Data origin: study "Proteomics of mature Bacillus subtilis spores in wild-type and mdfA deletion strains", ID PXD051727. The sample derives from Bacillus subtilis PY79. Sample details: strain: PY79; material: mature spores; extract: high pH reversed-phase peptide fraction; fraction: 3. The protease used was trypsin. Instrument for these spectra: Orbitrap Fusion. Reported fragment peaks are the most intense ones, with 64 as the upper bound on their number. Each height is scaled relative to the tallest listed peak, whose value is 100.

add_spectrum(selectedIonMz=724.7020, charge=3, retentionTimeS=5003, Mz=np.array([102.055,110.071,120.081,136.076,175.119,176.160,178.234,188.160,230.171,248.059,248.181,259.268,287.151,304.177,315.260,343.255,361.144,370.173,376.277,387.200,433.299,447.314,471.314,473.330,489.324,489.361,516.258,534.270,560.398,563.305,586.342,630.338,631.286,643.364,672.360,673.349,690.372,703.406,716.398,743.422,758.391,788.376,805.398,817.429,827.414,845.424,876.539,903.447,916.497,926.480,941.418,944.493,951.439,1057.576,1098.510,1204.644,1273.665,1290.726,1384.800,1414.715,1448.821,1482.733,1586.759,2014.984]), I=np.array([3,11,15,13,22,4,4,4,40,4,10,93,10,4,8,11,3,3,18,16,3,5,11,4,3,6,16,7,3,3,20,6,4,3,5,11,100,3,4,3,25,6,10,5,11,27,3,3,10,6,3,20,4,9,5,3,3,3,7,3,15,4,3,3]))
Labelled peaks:
| m/z | ion |
|---|---|
| 175.119 | y1 +R |
| 387.200 | y3 +PD |
| 690.372 | y5 +FR |
| 805.398 | y6 +N[Deamidated] |
| 1414.715 | y11 |
| 1586.759 | y13 +GD |
| 343.255 | b1 +[TMT6plex]-I |
| 471.314 | b2 +Q |
| 586.342 | b3 +D |
| 643.364 | b4 +G |
| 758.391 | b5 +D |
| 845.424 | b6 +S |
| 944.493 | b7 +V |
| 1057.576 | b8 +I |
| 1204.644 | b9 +F |
| 1482.733 | b11 +YN[Deamidated] |
| 370.173 | y3-17 |
| 672.360 | y5-18 |
| 673.349 | y5-17 |
| 788.376 | y6-17 |
| 951.439 | y7-17 |
| 1098.510 | y8-17 |
| 827.414 | b6-18 |
| 926.480 | b7-18 |
| 315.260 | a1 |
| 817.429 | a6 |
| 916.497 | a7 |
| 304.177 | int(FR) |
| 516.258 | int(N[Deamidated]FRP) |
| 120.081 | imm F |
| 136.076 | imm Y |
| 230.171 | intact tag |
Peptide: [TMT6plex]-IQDGDSVIFYN[Deamidated]FRPDR (firm, 99%)
Theoretical neutral mass: 2171.0850 Da
Precursor mass error: -0.4 ppm
Intensity explained: 64%
Backbone bonds with an ion: 13 of 15
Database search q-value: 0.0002
Protein match: 2,3-bisphosphoglycerate-independent phosphoglycerate mutase (gpmI, P39773)
Taxon: Bacillus subtilis